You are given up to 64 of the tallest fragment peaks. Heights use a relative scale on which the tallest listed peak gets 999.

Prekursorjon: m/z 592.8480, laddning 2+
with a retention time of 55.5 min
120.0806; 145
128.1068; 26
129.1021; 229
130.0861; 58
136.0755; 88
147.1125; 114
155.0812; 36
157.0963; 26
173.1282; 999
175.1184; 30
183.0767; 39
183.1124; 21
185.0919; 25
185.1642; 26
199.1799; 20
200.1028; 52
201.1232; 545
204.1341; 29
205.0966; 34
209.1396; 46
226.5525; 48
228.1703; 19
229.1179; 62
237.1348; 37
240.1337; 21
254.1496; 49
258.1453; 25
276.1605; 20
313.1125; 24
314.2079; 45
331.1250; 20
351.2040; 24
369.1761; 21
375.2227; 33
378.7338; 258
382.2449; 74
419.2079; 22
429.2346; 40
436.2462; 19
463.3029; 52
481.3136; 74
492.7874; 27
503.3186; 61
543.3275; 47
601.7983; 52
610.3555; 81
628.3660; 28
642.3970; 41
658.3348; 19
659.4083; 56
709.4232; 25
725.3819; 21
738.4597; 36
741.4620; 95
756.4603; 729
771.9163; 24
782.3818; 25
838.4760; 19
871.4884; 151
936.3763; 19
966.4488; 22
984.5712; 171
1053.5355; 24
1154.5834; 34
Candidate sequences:
#1 SILDPGVKVEK, almost certain
Chemical formula: C53H93N13O17
Bond coverage: 7 of 10
Neutral mass: 1183.681 Da
What each peak is: 173.1282 a2+; 756.4603 y7+; 201.1232 b2+; 378.7338 y7++; 129.1021 y1-H2O+; 984.5712 y9+; 871.4884 y8+; 147.1125 y1+; 610.3555 int. PGVKVE; 481.3136 int. PGVKV; 382.2449 int. PGVK; 229.1179 int. LD; 503.3186 y4+; 130.0861 y1-NH3+; 659.4083 y6+; 254.1496 int. PGV; 314.2079 b3+; 429.2346 b4+; 155.0812 int. PG; 375.2227 y3+; 492.7874 y9++; 157.0963 int. GV; 258.1453 y2-H2O+; 369.1761 int. DPGV; 183.1124 b2-H2O+; 436.2462 y8++; 228.1703 int. VK

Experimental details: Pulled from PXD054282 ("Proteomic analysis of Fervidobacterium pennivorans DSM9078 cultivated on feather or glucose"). In terms of species, the sample is from Fervidobacterium pennivorans DSM 9078. Recorded for this sample: strain: DSM 9078; genome: CP003260. Digestion: trypsin. MS used: Orbitrap Exploris 480.